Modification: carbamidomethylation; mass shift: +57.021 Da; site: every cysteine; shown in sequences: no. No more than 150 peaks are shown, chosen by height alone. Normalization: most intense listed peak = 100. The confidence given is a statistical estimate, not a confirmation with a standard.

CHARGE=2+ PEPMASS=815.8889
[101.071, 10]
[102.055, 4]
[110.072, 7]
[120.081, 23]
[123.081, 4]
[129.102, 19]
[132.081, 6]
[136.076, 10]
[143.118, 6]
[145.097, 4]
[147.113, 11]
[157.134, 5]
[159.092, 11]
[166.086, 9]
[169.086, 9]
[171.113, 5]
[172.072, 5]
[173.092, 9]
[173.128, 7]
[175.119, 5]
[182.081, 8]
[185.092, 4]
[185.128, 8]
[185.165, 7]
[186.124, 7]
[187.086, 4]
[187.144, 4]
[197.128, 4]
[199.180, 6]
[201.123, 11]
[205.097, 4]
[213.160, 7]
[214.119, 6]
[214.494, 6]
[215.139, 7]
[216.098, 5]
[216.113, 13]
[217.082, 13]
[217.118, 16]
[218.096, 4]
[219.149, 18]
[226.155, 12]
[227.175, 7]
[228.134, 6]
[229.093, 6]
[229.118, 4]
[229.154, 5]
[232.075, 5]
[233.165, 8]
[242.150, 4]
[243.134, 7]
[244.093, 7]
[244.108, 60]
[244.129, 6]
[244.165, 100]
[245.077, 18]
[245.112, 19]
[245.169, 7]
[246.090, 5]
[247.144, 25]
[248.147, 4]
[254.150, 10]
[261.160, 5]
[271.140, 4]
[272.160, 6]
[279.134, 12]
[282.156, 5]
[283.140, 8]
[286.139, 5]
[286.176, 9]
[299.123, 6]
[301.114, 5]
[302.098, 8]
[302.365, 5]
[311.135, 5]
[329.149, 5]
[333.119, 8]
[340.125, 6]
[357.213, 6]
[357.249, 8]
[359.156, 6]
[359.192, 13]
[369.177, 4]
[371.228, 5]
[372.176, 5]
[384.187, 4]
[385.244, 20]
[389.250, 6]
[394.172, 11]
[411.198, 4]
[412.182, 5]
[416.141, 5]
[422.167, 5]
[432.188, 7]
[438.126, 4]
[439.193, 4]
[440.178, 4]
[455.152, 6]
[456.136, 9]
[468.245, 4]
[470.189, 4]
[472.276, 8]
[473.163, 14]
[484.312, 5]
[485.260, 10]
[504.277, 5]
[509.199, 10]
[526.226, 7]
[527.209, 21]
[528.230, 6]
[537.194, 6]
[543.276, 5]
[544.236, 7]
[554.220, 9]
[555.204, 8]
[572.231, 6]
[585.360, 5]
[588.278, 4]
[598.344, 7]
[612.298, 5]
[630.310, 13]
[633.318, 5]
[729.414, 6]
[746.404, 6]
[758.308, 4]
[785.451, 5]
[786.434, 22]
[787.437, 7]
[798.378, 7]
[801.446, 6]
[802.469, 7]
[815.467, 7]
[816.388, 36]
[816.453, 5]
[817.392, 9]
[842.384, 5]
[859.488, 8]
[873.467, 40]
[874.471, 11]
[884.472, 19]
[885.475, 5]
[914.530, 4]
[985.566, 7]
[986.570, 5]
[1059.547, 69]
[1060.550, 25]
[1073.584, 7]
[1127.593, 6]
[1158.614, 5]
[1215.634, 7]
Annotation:
147.11 → y1
244.17 → y2
359.19 → y3
472.28 → y4
585.36 → y5
729.41 → y7
786.43 → y8
873.47 → y9
1059.55 → y10
1158.61 → y11
1215.63 → y12
245.08 → b2
302.10 → b3
416.14 → b4
473.16 → b5
572.23 → b6
758.31 → b7
129.10 → y1-18
226.16 → y2-18
455.15 → b5-18
456.14 → b5-17
554.22 → b6-18
555.20 → b6-17
217.08 → a2
544.24 → a6
229.09 → int GNG
271.14 → int NGV
301.11 → int EGN
371.23 → int GSIL
102.06 → immonium E
159.09 → immonium W
245.17 → y2 M+1
787.44 → y8 M+1
874.47 → y9 M+1
1060.55 → y10 M+1
Top candidate: DEGNGVWSGGSILDPK
ID confidence: confident
Formula: C70H107N19O26 | Calculated mass: 1629.7635 Da | Precursor neutral mass: 1629.763 Da | Order not fixed by the main ion series: D1-E2, G10-S11

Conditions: The sample was sourced from Legionella pneumophila. Protease for the digest: trypsin. Spectra were recorded on Q Exactive using HCD fragmentation.